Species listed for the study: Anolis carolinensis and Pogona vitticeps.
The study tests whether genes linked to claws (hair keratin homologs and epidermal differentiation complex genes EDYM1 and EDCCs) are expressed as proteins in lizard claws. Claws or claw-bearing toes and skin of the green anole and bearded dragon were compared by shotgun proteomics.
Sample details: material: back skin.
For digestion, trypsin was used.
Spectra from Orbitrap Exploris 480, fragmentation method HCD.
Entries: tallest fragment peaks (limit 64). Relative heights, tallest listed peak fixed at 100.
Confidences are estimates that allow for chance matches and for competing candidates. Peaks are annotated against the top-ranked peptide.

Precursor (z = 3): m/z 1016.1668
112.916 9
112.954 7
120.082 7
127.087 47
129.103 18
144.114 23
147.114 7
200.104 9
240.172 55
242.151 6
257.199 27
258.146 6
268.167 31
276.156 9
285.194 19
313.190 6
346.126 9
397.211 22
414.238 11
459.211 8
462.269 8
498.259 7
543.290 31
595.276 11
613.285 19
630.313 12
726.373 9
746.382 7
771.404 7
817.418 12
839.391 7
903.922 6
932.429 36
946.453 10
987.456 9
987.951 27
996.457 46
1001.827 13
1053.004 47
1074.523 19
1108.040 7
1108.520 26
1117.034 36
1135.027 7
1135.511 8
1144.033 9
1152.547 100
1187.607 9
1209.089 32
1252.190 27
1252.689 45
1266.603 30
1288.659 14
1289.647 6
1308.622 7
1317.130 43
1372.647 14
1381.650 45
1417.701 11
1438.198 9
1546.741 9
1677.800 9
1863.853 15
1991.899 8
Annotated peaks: 147.114 -> y1; 276.156 -> y2; 746.382 -> y6; 817.418 -> y7; 946.453 -> y8; 1074.523 -> y9; 1187.607 -> y10; 1288.659 -> y11; 1417.701 -> y12; 1546.741 -> y13; 1677.800 -> y14; 839.391 -> y14^2; 903.922 -> y15^2; 1863.853 -> y16; 932.429 -> y16^2; 1991.899 -> y17; 996.457 -> y17^2; 1053.004 -> y18^2; 1117.034 -> y19^2; 1152.547 -> y20^2; 1209.089 -> y21^2; 1266.603 -> y22^2; 1317.130 -> y23^2; 1381.650 -> y24^2; 1438.198 -> y25^2; 285.194 -> b2; 414.238 -> b3; 258.146 -> b4^2; 630.313 -> b5; 129.103 -> y1-18; 459.211 -> y4-17; 987.456 -> y17-18^2; 987.951 -> y17-17^2; 1108.520 -> y19-17^2; 1144.033 -> y20-17^2; 1308.622 -> y23-17^2; 1372.647 -> y24-18^2; 268.167 -> b2-17; 397.211 -> b3-17; 498.259 -> b4-17; 613.285 -> b5-17; 726.373 -> b6-17; 144.114 -> a1; 257.199 -> a2; 200.104 -> internal AQ; 242.151 -> internal QI; 313.190 -> internal IAQ; 346.126 -> internal ETD
Best match: K(carb)LETDIAQIQGEMEETIQEARNAEEK [strong]
Modifications: carbamylation on K1
Theoretical neutral mass: 3045.4561 Da
Precursor error: +7.4 ppm
Backbone bonds with an ion: 22 of 25
Neutral mass: 3045.479 Da
Order not fixed by the main ion series: R21-E24